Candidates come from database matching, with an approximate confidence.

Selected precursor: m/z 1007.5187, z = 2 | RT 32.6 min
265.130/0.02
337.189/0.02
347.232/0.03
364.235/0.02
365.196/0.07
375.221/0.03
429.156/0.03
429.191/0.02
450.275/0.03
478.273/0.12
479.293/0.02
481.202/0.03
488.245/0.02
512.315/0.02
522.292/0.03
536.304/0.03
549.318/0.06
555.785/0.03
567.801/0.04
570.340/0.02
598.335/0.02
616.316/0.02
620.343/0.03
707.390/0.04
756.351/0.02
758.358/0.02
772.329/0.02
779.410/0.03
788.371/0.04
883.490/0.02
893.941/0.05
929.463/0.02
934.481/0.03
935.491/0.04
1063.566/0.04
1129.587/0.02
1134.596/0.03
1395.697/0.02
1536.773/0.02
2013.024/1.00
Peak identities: b3 at 365.196 | b4 at 478.273 | y4 at 536.304 | b5 at 549.318 | b11(2+) at 567.801 | b6 at 620.343 | b7 at 707.390 | y6 at 779.410 | b17(2+) at 934.481 | b9 at 935.491 | b10 at 1063.566 | b11 at 1134.596 | y14 at 1536.773
Likeliest peptide: AH[+57.0215]VLAASVEQATENFLEK
Confidence: 35%
Other possibilities: [+57.0215]-AHVLAASVEQATENFLEK (confidence 35%); another sequence or form (confidence 30%)

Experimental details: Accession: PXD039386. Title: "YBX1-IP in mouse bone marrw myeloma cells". Organism(s): Mus musculus. The digesting enzyme was trypsin. Data were collected with CID fragmentation on Q Exactive HF.